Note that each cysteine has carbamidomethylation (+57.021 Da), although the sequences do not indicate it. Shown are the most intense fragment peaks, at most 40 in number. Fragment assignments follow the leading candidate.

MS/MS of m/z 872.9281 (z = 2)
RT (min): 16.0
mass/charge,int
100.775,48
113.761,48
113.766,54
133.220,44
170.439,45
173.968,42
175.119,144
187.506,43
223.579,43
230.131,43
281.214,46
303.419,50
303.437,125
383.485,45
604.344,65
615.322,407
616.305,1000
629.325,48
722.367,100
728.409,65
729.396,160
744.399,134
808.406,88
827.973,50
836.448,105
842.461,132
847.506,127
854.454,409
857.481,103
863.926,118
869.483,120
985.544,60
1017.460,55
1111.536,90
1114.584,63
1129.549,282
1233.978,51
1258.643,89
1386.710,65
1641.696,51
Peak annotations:
mz,ion
175.119,y1 +R
616.305,y6
729.396,y7 +I
857.481,y8 +K
985.544,y9 +Q
1114.584,y10 +E
1258.643,y12 +GS
1386.710,y13 +Q
722.367,y14++ +G
1129.549,b11
1111.536,b11-H2O
863.926,prec-H2O++
Peptide: ATEGQGSEQKIPGATN(+0.98)R
Confidence in the match: 0.95
Close rivals: none close
Mods: deamidation on N16; Calculated mass: 1743.8388 Da; Intensity explained: 47%; Bond coverage: 9 of 16; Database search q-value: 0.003; Protein match: Antithrombin-III (SERPINC1, P41361); Location: 63-79; Neutral mass: 1743.842 Da; Order taken from the database: A1-E3, G6-S7, P12-N16

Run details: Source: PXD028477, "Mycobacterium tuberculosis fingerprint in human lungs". The study's record names Homo sapiens and Mycobacterium tuberculosis H37Rv. Recorded for this sample: material: exhaled breath condensate; extract: total protein, trypsin digest. Enzymatic digestion was performed using trypsin. Instrument | Q Exactive HF-X.